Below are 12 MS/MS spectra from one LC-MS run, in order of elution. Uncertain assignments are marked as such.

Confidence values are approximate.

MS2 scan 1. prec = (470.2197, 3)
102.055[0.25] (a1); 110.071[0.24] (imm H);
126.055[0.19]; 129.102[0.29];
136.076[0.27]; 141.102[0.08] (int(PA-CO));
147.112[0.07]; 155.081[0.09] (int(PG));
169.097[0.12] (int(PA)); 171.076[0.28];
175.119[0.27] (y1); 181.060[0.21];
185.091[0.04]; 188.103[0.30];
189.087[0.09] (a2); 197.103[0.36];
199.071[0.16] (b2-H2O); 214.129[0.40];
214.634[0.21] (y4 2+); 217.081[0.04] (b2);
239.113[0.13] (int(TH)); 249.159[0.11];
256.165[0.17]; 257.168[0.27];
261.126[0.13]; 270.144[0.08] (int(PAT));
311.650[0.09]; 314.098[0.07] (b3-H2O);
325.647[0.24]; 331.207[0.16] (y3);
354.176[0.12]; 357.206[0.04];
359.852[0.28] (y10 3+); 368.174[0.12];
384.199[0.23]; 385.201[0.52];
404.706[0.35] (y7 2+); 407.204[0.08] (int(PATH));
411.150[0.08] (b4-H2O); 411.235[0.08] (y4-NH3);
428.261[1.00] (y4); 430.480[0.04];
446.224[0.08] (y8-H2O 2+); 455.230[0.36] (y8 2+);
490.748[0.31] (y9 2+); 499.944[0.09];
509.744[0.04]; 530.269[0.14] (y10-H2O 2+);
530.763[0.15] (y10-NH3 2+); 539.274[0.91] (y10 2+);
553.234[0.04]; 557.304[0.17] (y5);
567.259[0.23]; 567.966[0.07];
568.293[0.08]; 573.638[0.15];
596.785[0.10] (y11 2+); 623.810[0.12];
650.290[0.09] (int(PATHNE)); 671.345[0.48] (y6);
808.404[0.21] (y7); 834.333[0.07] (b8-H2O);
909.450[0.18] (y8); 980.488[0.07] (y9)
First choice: ESDPATHNEPGVR [99%]
Molecular formula: C57H89N19O23 | Observed mass: 1407.637 Da

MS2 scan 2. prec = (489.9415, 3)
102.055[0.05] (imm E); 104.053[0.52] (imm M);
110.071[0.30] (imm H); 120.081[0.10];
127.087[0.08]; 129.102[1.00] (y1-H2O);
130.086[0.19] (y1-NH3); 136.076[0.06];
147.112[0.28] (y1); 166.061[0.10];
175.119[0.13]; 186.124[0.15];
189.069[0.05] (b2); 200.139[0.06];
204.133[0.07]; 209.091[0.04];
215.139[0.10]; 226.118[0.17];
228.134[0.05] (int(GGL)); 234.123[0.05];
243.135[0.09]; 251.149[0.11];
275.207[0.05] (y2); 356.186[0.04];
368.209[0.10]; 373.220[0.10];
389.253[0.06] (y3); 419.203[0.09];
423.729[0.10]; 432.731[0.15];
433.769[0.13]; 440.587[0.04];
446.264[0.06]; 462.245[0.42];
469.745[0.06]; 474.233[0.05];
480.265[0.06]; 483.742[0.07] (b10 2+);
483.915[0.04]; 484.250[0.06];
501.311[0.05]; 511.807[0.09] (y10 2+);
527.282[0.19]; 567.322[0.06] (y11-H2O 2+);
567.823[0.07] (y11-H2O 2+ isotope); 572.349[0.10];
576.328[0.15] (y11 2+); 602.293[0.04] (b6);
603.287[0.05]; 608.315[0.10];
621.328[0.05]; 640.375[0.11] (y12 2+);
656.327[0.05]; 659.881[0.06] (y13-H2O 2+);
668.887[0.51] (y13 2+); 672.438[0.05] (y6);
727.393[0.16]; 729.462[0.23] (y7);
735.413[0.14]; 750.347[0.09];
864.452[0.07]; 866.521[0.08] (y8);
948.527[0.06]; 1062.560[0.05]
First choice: MGKEGVHGGLINKK [99%]
Molecular formula: C63H110N20O18S | Observed mass: 1466.803 Da

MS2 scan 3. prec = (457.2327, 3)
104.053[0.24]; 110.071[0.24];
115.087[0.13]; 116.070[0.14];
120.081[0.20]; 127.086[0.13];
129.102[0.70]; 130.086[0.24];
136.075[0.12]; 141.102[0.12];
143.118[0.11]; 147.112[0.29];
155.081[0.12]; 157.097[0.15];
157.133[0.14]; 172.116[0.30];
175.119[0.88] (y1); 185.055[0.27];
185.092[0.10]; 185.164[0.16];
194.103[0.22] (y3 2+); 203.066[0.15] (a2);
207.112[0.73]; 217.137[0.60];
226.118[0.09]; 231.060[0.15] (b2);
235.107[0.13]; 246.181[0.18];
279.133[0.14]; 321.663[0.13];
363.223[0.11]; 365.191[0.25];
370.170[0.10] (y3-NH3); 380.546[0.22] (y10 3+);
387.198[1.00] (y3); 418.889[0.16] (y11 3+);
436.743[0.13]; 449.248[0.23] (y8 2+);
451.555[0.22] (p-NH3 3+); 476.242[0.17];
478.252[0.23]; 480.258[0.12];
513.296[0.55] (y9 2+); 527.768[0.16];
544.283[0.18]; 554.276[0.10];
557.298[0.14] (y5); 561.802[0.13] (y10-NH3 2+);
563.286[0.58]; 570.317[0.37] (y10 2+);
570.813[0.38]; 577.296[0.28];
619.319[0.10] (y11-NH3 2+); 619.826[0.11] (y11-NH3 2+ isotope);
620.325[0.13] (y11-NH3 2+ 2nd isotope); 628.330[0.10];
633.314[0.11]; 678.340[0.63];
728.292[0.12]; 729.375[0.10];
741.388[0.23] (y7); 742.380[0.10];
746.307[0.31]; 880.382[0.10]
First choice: DN[Deamidated]NKRPSGIPDR [95%]
Molecular formula: C55H92N20O21 | Observed mass: 1368.676 Da

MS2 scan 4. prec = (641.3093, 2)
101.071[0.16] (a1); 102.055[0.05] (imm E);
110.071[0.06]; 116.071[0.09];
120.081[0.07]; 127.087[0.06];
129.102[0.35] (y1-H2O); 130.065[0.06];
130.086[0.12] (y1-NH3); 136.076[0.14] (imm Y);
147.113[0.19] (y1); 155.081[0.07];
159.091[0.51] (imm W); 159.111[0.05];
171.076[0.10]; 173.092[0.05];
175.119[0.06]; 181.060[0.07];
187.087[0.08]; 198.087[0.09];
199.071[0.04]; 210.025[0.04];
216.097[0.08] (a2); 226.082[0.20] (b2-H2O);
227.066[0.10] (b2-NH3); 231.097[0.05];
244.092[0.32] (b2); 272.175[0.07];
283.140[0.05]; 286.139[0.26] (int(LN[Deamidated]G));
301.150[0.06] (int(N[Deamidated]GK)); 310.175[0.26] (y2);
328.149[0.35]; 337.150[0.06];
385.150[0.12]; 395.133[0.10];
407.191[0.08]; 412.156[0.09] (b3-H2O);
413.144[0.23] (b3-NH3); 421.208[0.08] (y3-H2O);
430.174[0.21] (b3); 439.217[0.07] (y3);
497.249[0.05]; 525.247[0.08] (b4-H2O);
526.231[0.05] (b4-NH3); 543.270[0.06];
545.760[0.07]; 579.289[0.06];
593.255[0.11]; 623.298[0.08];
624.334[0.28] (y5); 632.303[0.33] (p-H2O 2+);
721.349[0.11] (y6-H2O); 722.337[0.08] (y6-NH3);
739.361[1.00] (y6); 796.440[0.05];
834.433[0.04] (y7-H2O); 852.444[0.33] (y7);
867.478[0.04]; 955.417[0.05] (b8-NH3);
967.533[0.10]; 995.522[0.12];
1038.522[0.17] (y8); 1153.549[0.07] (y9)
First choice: QDWLN[Deamidated]GKEYK [99%]
Molecular formula: C58H84N14O19 | Observed mass: 1280.604 Da

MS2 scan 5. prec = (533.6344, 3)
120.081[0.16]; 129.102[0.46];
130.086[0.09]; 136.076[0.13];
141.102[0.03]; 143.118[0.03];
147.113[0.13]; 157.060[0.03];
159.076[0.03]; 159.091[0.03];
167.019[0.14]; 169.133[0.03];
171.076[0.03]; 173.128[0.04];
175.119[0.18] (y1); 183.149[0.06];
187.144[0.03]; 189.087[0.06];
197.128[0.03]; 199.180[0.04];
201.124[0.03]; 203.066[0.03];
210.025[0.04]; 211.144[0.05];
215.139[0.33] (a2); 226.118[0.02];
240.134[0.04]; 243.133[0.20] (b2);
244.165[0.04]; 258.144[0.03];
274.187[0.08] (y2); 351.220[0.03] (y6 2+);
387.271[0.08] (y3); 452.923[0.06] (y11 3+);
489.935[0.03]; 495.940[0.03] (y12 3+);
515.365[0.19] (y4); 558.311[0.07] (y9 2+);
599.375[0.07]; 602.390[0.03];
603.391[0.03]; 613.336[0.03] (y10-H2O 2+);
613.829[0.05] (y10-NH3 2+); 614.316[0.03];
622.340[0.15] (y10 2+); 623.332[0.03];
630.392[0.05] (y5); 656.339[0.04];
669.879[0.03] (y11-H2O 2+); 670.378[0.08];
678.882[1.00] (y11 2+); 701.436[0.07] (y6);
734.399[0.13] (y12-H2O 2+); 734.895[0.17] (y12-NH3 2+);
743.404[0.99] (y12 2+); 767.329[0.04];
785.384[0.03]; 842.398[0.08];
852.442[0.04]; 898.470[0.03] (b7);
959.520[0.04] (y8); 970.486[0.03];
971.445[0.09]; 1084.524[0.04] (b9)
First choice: IELQREEADKLVR [99%]
Molecular formula: C68H119N21O23 | Observed mass: 1597.881 Da

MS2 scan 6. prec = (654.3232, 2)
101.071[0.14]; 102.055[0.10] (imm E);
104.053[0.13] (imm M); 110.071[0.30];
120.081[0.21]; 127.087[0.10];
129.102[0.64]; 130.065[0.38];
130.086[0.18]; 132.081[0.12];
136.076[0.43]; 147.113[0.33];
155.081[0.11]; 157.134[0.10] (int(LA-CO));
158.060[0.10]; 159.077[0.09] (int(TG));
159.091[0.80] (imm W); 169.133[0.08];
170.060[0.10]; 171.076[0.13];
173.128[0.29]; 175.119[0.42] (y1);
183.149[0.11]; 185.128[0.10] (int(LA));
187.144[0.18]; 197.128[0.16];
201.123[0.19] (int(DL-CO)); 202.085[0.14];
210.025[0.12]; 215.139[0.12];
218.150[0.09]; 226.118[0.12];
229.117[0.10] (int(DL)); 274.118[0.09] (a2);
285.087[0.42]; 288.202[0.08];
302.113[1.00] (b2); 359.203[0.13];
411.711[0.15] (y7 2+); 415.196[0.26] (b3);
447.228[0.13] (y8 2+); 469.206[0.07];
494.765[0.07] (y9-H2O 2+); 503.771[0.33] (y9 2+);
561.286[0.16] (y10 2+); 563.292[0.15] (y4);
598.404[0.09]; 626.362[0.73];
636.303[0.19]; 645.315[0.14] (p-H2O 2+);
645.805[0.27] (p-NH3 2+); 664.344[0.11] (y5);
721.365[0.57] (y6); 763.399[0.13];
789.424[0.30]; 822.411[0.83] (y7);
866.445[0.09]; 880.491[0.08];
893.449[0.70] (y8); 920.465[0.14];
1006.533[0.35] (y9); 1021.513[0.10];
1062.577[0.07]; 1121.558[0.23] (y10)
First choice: WDLATGTMKER [99%]
Molecular formula: C56H90N16O18S | Observed mass: 1306.632 Da
Looks chimeric with: SGGSTMYPGLPSR/2 at m/z 655.31, with y3 359.203, y6 626.362, y7 789.424, y8 920.465, y9 1021.513

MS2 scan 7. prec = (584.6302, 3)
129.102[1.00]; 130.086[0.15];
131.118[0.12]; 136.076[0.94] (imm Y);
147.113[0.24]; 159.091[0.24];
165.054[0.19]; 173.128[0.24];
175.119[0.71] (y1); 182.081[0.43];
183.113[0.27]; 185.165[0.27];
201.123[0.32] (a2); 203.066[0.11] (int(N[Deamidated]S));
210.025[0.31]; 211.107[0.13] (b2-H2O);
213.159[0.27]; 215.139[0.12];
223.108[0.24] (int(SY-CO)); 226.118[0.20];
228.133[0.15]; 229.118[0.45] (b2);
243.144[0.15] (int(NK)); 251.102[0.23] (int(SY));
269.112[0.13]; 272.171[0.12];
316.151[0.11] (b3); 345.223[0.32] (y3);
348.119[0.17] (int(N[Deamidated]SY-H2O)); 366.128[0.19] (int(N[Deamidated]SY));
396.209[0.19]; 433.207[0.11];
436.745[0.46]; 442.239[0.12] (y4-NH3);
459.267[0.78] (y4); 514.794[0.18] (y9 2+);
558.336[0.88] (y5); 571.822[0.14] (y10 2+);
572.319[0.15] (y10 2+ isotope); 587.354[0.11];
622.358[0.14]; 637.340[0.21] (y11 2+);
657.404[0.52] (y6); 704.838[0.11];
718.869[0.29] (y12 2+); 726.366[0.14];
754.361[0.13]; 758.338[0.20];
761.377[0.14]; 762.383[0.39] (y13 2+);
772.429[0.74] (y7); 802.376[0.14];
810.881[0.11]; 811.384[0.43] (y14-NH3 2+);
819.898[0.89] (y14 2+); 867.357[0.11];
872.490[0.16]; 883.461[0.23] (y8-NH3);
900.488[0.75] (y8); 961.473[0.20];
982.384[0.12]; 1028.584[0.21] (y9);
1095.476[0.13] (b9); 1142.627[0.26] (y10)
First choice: LN[Deamidated]SYMNKQDVVNAVR [99%]
Molecular formula: C74H122N22O25S | Observed mass: 1750.869 Da

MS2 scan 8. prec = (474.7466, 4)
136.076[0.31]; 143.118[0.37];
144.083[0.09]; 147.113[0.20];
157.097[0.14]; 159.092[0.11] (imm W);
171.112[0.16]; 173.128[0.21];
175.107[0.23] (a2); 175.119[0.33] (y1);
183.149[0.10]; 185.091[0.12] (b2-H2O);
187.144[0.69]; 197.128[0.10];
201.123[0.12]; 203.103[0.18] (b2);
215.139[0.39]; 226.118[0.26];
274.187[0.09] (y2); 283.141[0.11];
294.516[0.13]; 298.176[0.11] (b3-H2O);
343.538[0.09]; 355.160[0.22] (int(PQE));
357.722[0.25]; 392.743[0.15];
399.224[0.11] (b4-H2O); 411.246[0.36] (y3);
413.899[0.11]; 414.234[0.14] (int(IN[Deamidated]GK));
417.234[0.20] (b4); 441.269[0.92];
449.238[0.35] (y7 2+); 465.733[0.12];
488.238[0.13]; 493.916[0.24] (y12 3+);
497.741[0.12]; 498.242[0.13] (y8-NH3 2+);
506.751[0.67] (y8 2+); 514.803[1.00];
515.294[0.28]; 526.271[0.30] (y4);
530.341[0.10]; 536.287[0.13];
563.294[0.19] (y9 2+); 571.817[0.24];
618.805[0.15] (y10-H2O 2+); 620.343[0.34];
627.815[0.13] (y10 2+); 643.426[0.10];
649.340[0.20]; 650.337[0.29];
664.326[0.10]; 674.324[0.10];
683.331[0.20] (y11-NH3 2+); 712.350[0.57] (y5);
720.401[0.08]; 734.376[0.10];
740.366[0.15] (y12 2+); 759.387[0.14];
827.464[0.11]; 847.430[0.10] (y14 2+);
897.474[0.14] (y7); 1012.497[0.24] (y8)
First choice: TTITPQEIN[Deamidated]GKWDHVR [99%]
Molecular formula: C83H130N24O27 | Observed mass: 1894.957 Da

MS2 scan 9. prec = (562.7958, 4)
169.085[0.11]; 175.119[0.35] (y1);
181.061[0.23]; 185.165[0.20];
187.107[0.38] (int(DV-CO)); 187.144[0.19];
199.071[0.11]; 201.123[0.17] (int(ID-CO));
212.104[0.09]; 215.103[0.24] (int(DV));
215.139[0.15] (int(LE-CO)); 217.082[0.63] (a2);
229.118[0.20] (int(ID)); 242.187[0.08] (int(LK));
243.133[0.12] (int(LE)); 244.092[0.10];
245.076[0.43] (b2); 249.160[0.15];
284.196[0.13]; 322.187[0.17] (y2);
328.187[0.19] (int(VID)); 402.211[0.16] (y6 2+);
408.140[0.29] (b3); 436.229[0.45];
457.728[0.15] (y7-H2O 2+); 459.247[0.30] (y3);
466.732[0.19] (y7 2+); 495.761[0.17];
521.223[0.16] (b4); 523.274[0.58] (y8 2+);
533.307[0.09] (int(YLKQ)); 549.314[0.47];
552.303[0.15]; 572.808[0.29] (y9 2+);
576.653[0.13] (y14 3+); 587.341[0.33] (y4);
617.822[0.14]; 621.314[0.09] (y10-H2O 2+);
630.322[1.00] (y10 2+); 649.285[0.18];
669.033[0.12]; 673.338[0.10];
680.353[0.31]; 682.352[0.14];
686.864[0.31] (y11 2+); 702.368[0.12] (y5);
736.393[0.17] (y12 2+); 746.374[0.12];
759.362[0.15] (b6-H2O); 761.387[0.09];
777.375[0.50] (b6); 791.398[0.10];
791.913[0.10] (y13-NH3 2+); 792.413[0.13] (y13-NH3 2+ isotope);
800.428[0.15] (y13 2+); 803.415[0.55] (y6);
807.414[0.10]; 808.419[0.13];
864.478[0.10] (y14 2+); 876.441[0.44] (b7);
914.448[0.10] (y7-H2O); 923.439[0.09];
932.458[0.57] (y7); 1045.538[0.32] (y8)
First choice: DEYLKQVIDVLETDKHFR [99%]
Molecular formula: C101H158N26O32 | Observed mass: 2247.154 Da

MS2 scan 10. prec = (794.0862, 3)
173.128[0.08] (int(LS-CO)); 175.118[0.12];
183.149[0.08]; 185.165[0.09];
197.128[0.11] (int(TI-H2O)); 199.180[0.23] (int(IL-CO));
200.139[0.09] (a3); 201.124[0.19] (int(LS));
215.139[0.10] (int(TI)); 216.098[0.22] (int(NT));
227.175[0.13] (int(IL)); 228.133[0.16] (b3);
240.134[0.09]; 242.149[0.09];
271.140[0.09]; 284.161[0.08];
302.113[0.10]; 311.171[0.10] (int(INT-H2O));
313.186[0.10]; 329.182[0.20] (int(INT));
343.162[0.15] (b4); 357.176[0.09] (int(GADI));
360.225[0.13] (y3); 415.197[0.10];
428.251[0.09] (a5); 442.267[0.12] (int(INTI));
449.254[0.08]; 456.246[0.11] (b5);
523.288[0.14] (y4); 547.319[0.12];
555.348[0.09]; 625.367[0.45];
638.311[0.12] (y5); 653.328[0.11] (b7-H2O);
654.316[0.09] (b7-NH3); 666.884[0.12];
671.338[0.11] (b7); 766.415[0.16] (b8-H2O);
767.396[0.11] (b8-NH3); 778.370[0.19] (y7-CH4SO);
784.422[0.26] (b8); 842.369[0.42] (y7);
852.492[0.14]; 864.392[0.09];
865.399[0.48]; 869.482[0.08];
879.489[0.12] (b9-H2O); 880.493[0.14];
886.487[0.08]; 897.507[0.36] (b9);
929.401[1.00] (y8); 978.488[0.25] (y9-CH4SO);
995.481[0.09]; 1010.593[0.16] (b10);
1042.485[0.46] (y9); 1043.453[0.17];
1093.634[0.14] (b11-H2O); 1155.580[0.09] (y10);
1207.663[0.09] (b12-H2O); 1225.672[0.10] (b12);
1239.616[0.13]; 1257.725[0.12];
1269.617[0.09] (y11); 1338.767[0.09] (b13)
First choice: VGADINTILITNLLSGM[Oxidation]DYNVK [99%]
Molecular formula: C104H174N26O35S | Observed mass: 2379.237 Da

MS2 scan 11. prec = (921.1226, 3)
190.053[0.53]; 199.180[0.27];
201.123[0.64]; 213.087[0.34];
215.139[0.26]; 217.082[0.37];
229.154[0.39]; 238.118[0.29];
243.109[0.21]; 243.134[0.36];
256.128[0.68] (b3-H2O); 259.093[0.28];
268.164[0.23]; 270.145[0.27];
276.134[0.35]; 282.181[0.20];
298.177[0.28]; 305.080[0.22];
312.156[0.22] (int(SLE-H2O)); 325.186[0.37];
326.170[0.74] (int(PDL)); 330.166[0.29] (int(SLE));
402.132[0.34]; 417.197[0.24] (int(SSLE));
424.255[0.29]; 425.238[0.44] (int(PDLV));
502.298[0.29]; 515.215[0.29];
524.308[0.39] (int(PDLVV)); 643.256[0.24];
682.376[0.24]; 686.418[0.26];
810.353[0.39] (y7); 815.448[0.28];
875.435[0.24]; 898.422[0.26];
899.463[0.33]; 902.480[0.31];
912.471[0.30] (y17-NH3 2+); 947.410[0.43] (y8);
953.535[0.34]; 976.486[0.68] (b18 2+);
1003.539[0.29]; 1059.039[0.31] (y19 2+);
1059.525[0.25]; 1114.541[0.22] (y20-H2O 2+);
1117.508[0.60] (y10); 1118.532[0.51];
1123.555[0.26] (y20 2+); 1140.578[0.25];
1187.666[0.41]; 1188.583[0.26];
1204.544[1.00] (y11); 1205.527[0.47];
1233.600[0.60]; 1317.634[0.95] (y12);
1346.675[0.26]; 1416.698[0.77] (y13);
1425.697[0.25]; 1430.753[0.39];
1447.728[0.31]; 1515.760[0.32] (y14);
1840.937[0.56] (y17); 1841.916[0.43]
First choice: VSSLEEFQ[Deamidated]PDLVVLSGLHMMEGQSK [60%]; or VSSLEEFQPDLVVLSGLHMMEGQSK selected as M+1 [30%]
Deamidation and a 13C precursor both add about 1 Da.
Observed mass: 2760.346 Da

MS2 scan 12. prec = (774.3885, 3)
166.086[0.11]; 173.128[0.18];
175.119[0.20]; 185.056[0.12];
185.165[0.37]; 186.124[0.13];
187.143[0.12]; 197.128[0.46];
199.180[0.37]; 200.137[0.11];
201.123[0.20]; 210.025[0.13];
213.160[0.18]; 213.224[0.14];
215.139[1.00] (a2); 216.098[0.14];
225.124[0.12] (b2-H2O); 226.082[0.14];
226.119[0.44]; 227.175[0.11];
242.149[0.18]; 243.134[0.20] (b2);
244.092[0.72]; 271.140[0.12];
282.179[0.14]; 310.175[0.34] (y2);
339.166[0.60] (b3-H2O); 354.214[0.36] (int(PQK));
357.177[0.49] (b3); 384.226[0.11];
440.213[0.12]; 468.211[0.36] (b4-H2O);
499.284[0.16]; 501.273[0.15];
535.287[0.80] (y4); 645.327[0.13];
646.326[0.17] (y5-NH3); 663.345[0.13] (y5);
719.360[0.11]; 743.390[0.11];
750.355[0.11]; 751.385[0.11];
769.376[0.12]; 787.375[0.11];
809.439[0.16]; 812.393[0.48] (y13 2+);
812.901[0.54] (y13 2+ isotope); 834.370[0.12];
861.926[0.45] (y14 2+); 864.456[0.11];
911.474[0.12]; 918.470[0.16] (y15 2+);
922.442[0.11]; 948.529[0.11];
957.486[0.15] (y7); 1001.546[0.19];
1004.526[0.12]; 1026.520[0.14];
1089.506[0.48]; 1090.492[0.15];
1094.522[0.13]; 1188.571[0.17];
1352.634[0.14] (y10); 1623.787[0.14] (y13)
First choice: ELNELVSAIEEHFFQPQKY [99%]
Molecular formula: C107H157N25O33 | Observed mass: 2320.144 Da

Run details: Species sampled: Homo sapiens. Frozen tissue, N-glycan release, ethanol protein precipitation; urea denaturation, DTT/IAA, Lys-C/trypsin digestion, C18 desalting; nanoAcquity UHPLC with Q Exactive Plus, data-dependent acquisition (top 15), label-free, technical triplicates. Sample conditions: material: lung tissue; clinical group: adjacent non-malignant lung tissue; method: nanoLC-MS/MS, Q Exactive Plus, data-dependent, label-free. How were the ions fragmented? By HCD.